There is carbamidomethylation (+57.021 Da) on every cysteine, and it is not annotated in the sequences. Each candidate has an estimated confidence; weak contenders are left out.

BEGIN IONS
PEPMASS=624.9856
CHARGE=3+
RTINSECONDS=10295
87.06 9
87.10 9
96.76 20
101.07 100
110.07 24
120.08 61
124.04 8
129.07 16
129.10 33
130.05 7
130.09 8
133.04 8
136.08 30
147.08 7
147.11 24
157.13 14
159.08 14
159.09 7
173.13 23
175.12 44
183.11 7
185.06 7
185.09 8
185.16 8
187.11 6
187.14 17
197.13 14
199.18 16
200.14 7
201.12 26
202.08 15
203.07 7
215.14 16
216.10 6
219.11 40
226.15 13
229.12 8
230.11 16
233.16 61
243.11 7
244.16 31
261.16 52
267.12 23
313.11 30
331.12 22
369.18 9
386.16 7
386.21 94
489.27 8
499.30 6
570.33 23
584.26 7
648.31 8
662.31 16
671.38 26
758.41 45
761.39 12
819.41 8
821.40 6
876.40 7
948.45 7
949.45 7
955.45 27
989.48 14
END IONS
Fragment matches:
y1	175.12
y3	386.21
y4	499.30
y5	570.33
y6	671.38
y7	758.41
b2	203.07
b3	331.12
y3-NH3	369.18
b2-H2O	185.06
b3-H2O	313.11
b6-H2O	584.26
int SAA	230.11
imm N	87.06
imm Q	101.07
Proposed peptides:
1) DSQISAAISNQSTAIPNR: 0.90
Modified residues: none
Chemical formula: C76H129N25O30
Theoretical neutral mass: 1871.9337 Da
Matched intensity: 35%
Bonds covered: 8 of 17
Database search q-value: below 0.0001
Neutral mass: 1871.935 Da

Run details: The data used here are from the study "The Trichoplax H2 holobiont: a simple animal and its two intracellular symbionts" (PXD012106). This one is from Trichoplax sp. H2. Conditions of this sample: material: whole animals. Digestion: trypsin. MS instrument: Q Exactive | fragmentation: HCD.